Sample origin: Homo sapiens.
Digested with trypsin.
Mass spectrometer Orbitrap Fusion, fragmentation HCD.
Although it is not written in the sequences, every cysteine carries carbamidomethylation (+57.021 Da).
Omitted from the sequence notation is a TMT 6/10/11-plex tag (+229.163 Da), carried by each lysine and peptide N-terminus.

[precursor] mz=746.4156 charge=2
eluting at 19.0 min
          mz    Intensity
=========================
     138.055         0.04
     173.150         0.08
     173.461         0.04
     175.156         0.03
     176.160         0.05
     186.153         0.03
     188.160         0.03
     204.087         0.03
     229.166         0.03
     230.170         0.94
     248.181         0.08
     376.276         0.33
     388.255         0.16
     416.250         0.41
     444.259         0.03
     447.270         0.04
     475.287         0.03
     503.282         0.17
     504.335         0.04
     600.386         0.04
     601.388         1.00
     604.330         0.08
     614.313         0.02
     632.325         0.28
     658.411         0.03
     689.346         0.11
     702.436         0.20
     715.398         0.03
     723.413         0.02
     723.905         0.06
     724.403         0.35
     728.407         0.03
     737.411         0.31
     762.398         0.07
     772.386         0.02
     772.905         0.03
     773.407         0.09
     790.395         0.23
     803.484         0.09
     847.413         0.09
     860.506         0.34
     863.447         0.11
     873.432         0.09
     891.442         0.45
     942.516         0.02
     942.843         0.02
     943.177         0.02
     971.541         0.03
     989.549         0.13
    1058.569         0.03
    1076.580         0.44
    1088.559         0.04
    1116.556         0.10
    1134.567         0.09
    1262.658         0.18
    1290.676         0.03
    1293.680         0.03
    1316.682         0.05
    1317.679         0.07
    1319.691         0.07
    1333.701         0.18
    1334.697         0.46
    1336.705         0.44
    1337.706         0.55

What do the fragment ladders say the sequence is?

The 2+ precursor ion, m/z 746.4156, has neutral mass 1490.817 Da.

The y series goes from the C-terminus, and its starting value is water plus a proton (19.018):
y1 376.276: +357.258 = K(+229.16)
y2 504.335: +128.059 = Q
y3 601.388: +97.053 = P
y4 702.436: +101.048 = T
y5 803.484: +101.048 = T
y6 860.506: +57.022 = G
y7 989.549: +129.043 = E
y8 1076.580: +87.031 = S
Beyond the last y ion, up to the whole peptide (MH+): 415.24 = W with the terminal +229.16

b ladder, starting at 1.007 for a proton, read from the N-terminus:
b1 416.250: +415.243 = W with the terminal +229.16
b2 503.282: +87.032 = S
b3 632.325: +129.043 = E
b4 689.346: +57.021 = G
b5 790.395: +101.049 = T
b6 891.442: +101.047 = T
b8 1116.556: +225.114 = a gap, perhaps P + Q
(MH+ - H2O) less the final b ion: 357.26 = K(+229.16)

The peptide in the match is WSEGTTPQK, at 1490.813 Da by calculation.

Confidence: 99%
Peak labels: 230.170 is intact tag | 376.276 is y1 | 388.255 is a1 | 416.250 is b1 | 475.287 is a2 | 503.282 is b2 | 504.335 is y2 | 601.388 is y3 | 604.330 is a3 | 614.313 is b3-H2O | 632.325 is b3 | 689.346 is b4 | 702.436 is y4 | 737.411 is parent-H2O++ | 762.398 is a5 | 772.386 is b5-H2O | 790.395 is b5 | 803.484 is y5 | 860.506 is y6 | 863.447 is a6 | 873.432 is b6-H2O | 891.442 is b6 | 971.541 is y7-H2O | 989.549 is y7 | 1058.569 is y8-H2O | 1076.580 is y8 | 1088.559 is a8 | 1116.556 is b8